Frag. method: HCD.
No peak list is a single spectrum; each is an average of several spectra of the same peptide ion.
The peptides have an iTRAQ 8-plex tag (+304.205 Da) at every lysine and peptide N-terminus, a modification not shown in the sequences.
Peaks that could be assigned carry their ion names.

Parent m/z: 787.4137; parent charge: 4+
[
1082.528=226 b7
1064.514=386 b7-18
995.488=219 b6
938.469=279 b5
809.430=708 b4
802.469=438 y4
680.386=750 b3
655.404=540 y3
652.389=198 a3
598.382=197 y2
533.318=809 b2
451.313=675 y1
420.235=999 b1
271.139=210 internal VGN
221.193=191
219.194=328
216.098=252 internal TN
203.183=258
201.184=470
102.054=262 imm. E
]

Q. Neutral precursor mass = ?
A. The calculation (m/z − 1.00728) × 4 returns 3145.626 Da.

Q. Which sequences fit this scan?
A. DLFEEGSVTNMFTSIVGNVFGFK
How sure: near certain, 99%
Other possibilities: n/a